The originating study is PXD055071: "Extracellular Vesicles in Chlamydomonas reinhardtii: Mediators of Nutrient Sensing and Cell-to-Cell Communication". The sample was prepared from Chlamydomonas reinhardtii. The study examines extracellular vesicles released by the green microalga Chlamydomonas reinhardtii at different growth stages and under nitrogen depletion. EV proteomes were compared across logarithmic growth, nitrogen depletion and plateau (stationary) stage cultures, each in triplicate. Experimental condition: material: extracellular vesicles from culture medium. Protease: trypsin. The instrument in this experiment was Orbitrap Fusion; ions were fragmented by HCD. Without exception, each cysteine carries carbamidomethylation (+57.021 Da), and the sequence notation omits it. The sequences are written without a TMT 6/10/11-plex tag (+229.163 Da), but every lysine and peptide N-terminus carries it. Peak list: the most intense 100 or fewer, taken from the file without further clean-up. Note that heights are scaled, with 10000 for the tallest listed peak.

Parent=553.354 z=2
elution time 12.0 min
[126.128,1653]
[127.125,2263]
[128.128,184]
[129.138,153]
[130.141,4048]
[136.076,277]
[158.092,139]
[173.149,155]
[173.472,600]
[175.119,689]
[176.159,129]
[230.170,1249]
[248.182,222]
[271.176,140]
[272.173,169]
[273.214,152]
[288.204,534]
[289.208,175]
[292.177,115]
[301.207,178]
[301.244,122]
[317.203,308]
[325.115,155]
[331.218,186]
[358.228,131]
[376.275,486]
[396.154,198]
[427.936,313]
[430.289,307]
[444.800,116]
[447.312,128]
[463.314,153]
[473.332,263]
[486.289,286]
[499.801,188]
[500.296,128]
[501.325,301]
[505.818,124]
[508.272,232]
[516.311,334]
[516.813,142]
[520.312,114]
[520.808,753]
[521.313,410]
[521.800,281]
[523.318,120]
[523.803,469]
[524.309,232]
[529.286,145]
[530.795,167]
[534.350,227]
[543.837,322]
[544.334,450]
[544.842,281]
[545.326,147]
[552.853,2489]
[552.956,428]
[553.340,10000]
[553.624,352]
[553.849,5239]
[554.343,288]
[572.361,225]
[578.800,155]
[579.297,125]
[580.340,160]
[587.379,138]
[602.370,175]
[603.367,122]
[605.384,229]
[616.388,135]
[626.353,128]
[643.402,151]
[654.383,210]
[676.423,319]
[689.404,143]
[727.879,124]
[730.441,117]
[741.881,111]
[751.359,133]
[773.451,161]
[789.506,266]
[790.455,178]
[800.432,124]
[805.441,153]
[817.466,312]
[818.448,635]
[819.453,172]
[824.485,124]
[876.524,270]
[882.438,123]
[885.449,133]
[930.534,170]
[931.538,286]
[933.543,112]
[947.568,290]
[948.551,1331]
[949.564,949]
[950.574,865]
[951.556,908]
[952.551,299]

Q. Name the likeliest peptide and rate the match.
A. SLAAASK
Confidence: almost certain

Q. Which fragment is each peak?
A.
* 126.128 = tag reporter
* 127.125 = tag reporter
* 128.128 = tag reporter
* 129.138 = tag reporter
* 130.141 = tag reporter
* 230.170 = tag ion
* 317.203 = b1
* 376.275 = y1
* 430.289 = b2
* 463.314 = y2
* 473.332 = a3
* 501.325 = b3
* 534.350 = y3
* 572.361 = b4
* 587.379 = y4-18
* 605.384 = y4
* 643.402 = b5
* 676.423 = y5
* 730.441 = b6
* 789.506 = y6

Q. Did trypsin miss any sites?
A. None present.